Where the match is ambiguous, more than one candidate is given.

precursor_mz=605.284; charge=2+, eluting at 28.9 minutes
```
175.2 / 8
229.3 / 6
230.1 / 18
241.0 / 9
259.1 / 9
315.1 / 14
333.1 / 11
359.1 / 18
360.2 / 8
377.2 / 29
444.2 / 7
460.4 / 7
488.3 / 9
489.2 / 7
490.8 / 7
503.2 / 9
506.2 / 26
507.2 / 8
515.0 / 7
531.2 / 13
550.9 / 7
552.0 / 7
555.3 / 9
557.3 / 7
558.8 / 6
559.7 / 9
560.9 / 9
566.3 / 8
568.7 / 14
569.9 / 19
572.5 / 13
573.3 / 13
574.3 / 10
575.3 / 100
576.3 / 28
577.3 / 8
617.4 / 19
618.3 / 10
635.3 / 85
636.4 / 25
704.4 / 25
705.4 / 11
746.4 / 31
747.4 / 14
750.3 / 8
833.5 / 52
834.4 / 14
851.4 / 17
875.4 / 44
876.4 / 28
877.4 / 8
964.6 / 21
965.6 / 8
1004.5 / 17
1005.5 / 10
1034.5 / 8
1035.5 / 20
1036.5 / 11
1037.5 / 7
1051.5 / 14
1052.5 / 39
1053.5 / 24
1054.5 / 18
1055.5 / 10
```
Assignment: [TMT6plex]-ETDEEMAR, 99%
Intensity explained: 48%
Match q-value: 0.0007
Neutral mass: 1208.553 Da
Identified fragments: y1 at 175.2 | y2-17 at 229.3 | b1 or y3-18 at 359.1 | y3 at 377.2 | b2 at 460.4 | y4-18 at 488.3 | y4 at 506.2 | y4+i at 507.2 | b3-18 at 557.3 | b3 at 575.3 | b3+i at 576.3 | y5 at 635.3 | y5+i at 636.4 | b4 at 704.4 | b4+i at 705.4 | y6 at 750.3 | b5 at 833.5 | y7 at 851.4 | b6 at 964.6 | b6+i at 965.6 | b7 at 1035.5 | b7+i at 1036.5

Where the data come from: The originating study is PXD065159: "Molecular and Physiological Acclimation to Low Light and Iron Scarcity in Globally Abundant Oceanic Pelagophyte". Organism(s): Pelagomonas calceolata. The sample: strain: CCMP1756; material: cells; medium: Aquil synthetic seawater; mixed conditions: iron replete, deplete and resupply at high and low light, day and night, plus pooled reference; fraction: 3. Proteolysis was carried out with trypsin. Instrument and fragmentation method: LTQ Orbitrap Velos, CID. MS2 resolution: low (0.5 m/z tolerance).